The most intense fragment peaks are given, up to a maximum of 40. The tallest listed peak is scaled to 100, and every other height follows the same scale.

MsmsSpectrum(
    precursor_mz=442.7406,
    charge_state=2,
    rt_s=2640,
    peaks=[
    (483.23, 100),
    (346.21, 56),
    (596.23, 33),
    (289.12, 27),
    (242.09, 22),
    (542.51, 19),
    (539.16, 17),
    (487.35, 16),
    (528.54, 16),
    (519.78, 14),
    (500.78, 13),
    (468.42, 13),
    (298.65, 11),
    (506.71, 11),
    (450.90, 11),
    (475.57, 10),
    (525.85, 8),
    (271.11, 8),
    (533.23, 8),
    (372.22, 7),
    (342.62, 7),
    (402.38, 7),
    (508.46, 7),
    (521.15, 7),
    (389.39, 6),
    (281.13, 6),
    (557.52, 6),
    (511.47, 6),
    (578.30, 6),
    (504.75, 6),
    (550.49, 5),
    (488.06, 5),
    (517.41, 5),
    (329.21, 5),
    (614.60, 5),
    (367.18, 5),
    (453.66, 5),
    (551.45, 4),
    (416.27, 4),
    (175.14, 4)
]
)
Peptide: [Formyl]-IFLHGNR
Match probability: 45%
Lower-ranked matches: [Formyl]-LFLHGNR (confidence 45%)
Neutral mass: 883.467 Da
Peak labels for the leading candidate: 175.14 = y1, 346.21 = y3, 483.23 = y4, 242.09 = y4++, 596.23 = y5, 372.22 = y6++, 402.38 = b3, 539.16 = b4, 329.21 = y3-NH3, 521.15 = b4-H2O, 271.11 = b2-H2O or y2-H2O, 289.12 = y2 or b2, 298.65 = y5++ or b5++

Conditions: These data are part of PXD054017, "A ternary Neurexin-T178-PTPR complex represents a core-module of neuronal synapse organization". The study's record names Mus musculus and Rattus norvegicus. Multi-epitope affinity purifications with many antibodies against synaptic proteins, using solubilized mouse brain membranes, were analysed by label-free MS to map trans-synaptic protein networks; IgG and target-knockout APs serve as negative controls. Knockdown of the tetraspanin T178B in cultured neurons tested its role in the Neurexin-T178-PTPR core module. Protein cleavage by trypsin. Expect fragment mass errors of up to 0.5 m/z.